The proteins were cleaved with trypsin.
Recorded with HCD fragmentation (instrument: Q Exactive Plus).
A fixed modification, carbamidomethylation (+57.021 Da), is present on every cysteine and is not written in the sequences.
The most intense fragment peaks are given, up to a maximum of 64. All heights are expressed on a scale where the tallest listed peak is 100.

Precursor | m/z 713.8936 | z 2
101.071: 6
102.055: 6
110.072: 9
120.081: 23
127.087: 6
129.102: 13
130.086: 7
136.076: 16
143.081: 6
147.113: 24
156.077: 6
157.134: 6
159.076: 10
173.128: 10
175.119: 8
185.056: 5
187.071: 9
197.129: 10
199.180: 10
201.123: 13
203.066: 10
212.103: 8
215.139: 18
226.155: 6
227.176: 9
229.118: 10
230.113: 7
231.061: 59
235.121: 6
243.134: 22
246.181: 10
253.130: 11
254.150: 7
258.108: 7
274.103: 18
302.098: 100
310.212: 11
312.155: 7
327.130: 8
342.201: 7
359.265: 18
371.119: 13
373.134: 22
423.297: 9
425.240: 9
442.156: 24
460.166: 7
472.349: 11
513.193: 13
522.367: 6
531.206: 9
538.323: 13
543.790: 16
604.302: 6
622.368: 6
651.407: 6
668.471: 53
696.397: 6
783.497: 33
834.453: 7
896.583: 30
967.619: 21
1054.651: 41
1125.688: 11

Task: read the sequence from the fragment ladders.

The neutral mass is 1425.773 Da for the 2+ precursor at m/z 713.8936.

Start at 19.018 (water plus a proton) and follow the y series from the C-terminus:
y1 147.113: +128.095 = K
y2 246.181: +99.068 = V
y3 359.265: +113.084 = L/I
y4 472.349: +113.084 = L/I
y6 668.471: +196.122 = maybe P + V; order not shown
y7 783.497: +115.026 = D
y8 896.583: +113.086 = L/I
y9 967.619: +71.036 = A
y10 1054.651: +87.032 = S
y11 1125.688: +71.037 = A
Interval from the last y ion to the full peptide (MH+): 301.09 = maybe D + W; order not shown

Reading the b ions from the N-terminus, with a proton (1.007) as the start:
b2 231.061: +230.054 = tentatively D + D
b3 302.098: +71.037 = A
b4 373.134: +71.036 = A
b5 460.166: +87.032 = S
b6 531.206: +71.040 = A

Combined: [gap 230.054]AASALD[gap 196.122]LLVK. These steps give only the mass of each gap. I and L are not distinguished.

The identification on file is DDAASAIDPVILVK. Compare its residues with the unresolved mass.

Gap 230.054 -> DD (230.054)
Gap 196.122 -> PV (196.121)
Peptide mass: 1425.772 Da (calculated).

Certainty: confident, 99%
Peak identities: b3 = 302.098; b2 = 231.061; y6 = 668.471; y10 = 1054.651; y7 = 783.497; y8 = 896.583; b5-H2O = 442.156; y1 = 147.113; b4 = 373.134; y9 = 967.619; y3 = 359.265; a3 = 274.103; b6-H2O = 513.193; y1-H2O = 129.102; int(ID-CO) = 201.123; y11 = 1125.688; y4 = 472.349; int(PVI) = 310.212; int(ID) = 229.118; int(PV) = 197.129; int(IL-CO) = 199.180; int(AS) = 159.076; y2 = 246.181; a2 = 203.066; int(PVIL) = 423.297; int(IDPV) = 425.240; int(IL) = 227.176; b6 = 531.206; int(DA) = 187.071; int(AAS-H2O) = 212.103; y1-NH3 = 130.086; int(AAS) = 230.113; int(DAA) = 258.108; b5 = 460.166; int(DPV) = 312.155; int(AA) = 143.081; int(PVILV) = 522.367